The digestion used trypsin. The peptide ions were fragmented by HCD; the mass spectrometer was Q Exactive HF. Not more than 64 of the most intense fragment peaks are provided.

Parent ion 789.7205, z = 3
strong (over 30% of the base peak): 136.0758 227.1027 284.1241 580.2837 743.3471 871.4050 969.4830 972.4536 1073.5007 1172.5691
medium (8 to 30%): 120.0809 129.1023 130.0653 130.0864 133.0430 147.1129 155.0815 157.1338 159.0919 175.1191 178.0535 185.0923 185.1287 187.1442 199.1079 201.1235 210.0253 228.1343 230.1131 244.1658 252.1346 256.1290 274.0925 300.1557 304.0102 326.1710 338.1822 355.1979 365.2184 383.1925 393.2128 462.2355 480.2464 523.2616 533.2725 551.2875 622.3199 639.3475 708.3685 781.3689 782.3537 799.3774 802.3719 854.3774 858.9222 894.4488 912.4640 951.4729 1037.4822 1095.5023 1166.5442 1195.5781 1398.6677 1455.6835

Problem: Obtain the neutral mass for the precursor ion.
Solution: 2366.140 Da, obtained as 3 × (m/z − 1.00728).

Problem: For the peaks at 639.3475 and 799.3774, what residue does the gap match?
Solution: That is a gap of 160.0299, so it matches cysteine (C) with carbamidomethylation (residue mass 160.0306).

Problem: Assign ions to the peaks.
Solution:
m/z 133.0430: imm(C(cam))
m/z 136.0758: imm(Y)
m/z 155.0815: internal-GP
m/z 157.1338: internal-AL-CO
m/z 175.1191: y1
m/z 185.1287: internal-AL
m/z 199.1079: internal-PE-CO
m/z 201.1235: internal-LS
m/z 227.1027: internal-PE
m/z 230.1131: internal-TQ
m/z 284.1241: internal-GPE
m/z 326.1710: internal-PEV
m/z 338.1822: y2
m/z 383.1925: internal-GPEV
m/z 393.2128: b4-NH3
m/z 480.2464: b5-NH3
m/z 523.2616: y4
m/z 551.2875: b6-NH3
m/z 580.2837: y5
m/z 622.3199: b7-NH3
m/z 639.3475: b7
m/z 743.3471: y6
m/z 781.3689: b8-H2O
m/z 782.3537: b8-NH3
m/z 799.3774: b8
m/z 854.3774: y7-NH3
m/z 871.4050: y7
m/z 894.4488: b9-H2O
m/z 912.4640: b9
m/z 951.4729: b10-H2O
m/z 969.4830: b10
m/z 972.4536: y8
m/z 1073.5007: y9
m/z 1172.5691: y10
m/z 1195.5781: b12
m/z 1398.6677: y12
m/z 1455.6835: y13

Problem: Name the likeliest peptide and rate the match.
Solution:
#1 QPALSAAC[+57.0215]LGPEVTTQYGGQYR, 0.99

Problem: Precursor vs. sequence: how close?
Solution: The expected m/z is 789.7181, making the error +3.0 ppm.